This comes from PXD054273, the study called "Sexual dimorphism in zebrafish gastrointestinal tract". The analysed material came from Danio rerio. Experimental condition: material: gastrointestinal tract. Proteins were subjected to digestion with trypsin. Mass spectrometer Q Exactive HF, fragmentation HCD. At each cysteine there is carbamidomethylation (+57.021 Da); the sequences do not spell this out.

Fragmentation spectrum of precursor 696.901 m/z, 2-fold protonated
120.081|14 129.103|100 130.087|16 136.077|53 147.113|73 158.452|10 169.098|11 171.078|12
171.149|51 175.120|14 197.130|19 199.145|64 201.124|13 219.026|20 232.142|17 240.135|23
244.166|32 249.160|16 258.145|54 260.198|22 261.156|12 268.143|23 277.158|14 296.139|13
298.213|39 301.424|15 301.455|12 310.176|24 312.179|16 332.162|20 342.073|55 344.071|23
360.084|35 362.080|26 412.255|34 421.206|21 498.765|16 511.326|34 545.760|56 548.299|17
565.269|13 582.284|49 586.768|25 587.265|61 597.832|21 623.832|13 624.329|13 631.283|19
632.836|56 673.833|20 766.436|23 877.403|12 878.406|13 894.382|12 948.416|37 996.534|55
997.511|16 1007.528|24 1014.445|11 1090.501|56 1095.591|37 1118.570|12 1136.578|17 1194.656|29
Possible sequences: {"VVVVTENNIIHR": "99%"}
Mods: none
Molecular formula: C61H105N19O18
Calculated monoisotopic mass: 1391.7885 Da
Intensity explained: 21%
Bond coverage: 6 of 11
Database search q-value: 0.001
From protein: Serine/threonine-protein phosphatase CPPED1 (cpped1, Q5U3W0)
Position in protein: 277-288
Precursor neutral mass: 1391.787 Da
Stretches of unproven order: T5-E6, N7-I10
Fragment matches:
171.149: a2
175.120: y1
199.145: b2
298.213: b3
312.179: y2
498.765: y8++
548.299: y9++
597.832: y10++
766.436: y6
996.534: y8
1095.591: y9
1194.656: y10